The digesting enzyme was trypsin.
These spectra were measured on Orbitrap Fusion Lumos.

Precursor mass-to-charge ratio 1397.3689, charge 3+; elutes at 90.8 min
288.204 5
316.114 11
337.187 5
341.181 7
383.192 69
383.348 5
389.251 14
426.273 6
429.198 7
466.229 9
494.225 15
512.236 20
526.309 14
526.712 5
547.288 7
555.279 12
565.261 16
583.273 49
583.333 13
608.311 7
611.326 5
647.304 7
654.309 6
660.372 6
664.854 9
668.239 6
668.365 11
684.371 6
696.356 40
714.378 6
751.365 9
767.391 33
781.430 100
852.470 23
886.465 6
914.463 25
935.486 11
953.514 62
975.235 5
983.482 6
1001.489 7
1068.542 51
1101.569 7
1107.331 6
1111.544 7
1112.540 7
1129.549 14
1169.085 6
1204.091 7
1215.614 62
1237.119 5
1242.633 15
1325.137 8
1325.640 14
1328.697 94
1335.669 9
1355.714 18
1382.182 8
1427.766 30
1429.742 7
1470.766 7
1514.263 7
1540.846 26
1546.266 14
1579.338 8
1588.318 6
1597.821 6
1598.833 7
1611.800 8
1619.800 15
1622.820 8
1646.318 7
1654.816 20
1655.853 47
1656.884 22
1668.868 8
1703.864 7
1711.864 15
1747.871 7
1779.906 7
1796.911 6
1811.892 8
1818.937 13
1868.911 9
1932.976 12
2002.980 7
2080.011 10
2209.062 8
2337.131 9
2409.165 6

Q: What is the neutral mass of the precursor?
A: A neutral mass of 4189.085 Da follows from (m/z − 1.00728) × 3.

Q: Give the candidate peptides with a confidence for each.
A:
1. SVPGIDEAIAFSQIINQAQQM(ox)NYDLVLFDTAPTGHTLR (secure)

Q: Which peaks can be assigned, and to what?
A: 781.43 (y_7), 1328.70 (y_12), 383.19 (internal PGID), 1215.61 (y_11), 953.51 (y_9), 1068.54 (y_10), 583.27 (internal PGIDEA), 1655.85 (b_16), 1427.77 (y_13), 1540.85 (y_14), 852.47 (y_8), 512.24 (internal PGIDE), 1654.82 (y_29++), 389.25 (y_3), 1325.64 (y_23++ iso1), 526.31 (y_4), 1818.94 (y_16), 583.33 (y_5), 1932.98 (y_17), 935.49 (b_10-H2O), 316.11 (internal DEA), 2080.01 (y_18), 751.37 (b_8-H2O), 1868.91 (y_33++), 664.85 (y_12++), 1622.82 (y_29-CH4SO++), 1325.14 (y_23++), 1646.32 (y_29-NH3++), 1204.09 (y_21++), 429.20 (internal IDEA), 341.18 (b_4), 608.31 (y_11++), 684.37 (y_6), 714.38 (y_13++), 288.20 (y_2)

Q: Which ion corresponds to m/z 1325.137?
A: What appears at m/z 1325.137 is y_23++, namely the last 23 residues (NQAQQMNYDLVLFDTAPTGHTLR), charge 2+.